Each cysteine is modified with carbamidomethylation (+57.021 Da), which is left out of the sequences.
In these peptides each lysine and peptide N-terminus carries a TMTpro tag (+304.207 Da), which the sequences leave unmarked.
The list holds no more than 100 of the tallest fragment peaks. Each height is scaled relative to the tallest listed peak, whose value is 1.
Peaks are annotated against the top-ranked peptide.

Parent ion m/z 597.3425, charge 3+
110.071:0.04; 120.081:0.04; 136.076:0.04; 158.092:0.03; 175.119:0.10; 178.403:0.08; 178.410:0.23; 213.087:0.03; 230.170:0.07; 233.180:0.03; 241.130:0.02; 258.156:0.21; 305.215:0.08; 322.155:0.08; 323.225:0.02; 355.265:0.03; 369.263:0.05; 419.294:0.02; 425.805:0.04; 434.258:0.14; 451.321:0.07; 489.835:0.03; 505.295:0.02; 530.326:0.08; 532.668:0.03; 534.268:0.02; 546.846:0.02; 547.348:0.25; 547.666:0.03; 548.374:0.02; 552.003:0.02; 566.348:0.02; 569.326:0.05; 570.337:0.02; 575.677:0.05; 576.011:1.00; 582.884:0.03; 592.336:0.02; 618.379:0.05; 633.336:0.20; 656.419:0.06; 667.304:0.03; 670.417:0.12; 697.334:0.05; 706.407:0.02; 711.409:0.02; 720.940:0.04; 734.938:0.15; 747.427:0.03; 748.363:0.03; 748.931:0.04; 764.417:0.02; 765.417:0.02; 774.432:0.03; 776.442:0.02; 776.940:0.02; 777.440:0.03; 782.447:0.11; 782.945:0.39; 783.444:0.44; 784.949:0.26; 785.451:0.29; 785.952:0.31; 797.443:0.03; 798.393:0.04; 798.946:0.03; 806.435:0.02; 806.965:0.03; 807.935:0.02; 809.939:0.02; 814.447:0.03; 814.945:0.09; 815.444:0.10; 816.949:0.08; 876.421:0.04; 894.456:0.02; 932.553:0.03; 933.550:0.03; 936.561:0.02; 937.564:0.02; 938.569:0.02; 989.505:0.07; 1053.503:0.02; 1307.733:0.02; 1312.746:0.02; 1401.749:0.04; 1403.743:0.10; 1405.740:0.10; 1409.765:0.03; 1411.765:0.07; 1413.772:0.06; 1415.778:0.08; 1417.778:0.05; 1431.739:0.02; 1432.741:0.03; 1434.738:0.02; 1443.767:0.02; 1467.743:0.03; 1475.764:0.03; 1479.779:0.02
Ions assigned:
175.119 y1
322.155 y2
697.334 y5
1053.503 y8
369.263 b1^2+
425.805 b2^2+
489.835 b3^2+
547.348 b4^2+
670.417 b6^2+
734.938 b7^2+
158.092 y1-17
258.156 y2-64
534.268 y4-64
633.336 y5-64
748.363 y6-64
876.421 y7-64
989.505 y8-64
576.011 precursor-64^3+
120.081 imm. F
305.215 tag ion
Match: KLQDVFEM[+15.9949]R 90%
Precursor error: +0.2 ppm
Explained intensity: 35%
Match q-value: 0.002
Observed mass: 1789.006 Da

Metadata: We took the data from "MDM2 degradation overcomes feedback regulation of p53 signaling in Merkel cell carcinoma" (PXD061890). Sample from Homo sapiens. Digested with trypsin. Instrument: Orbitrap Fusion Lumos; fragmentation: HCD.